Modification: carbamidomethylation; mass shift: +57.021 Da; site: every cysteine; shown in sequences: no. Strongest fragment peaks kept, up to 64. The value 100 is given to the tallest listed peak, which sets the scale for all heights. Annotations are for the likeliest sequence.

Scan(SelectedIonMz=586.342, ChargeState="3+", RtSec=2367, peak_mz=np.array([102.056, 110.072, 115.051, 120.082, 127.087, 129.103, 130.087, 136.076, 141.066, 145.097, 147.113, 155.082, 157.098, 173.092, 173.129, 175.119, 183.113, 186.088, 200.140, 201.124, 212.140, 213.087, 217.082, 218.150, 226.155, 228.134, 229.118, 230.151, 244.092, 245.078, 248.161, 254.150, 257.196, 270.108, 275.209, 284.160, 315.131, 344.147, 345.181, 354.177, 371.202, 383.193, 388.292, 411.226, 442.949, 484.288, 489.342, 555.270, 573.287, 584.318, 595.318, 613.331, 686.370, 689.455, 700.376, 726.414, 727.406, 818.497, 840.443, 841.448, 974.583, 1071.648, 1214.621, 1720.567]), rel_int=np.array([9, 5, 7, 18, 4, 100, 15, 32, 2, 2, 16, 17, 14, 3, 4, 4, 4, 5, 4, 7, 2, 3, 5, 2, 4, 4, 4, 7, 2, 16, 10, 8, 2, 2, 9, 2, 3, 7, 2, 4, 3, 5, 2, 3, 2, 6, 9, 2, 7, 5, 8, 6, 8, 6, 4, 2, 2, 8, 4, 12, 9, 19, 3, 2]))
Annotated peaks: y(1) (147.11), y(2) (275.21), y(3) (388.29), y(4) (489.34), y(6) (689.46), y(7) (818.50), y(9) (974.58), y(10) (1071.65), b(2) (230.15), b(3) (345.18), b(3)^2 (173.09), b(5) (573.29), b(6) (686.37), b(8) (840.44), y(1)-18 (129.10), y(1)-17 (130.09), y(2)-18 (257.20), b(2)-18 (212.14), b(5)-18 (555.27), int. PGV (254.15), int. DEV (344.15), int. PGVE (383.19), E immonium (102.06)
Matches: {"TKDEVLPGVETVTLKK": 0.99}
Calculated mass: 1755.9982 Da | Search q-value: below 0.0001 | Protein match: LapA family protein (TPHV1_320015, A0A0B7GXU3) | Protein positions: 67-82 | Precursor neutral mass: 1756.004 Da | Residues the ladder does not order: T1-K2, E4-V5, T11-V12

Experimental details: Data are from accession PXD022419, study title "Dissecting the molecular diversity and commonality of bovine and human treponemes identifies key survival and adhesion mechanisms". Recorded for this sample: material: cell pellet. For digestion, trypsin was used. These spectra were measured on Q Exactive.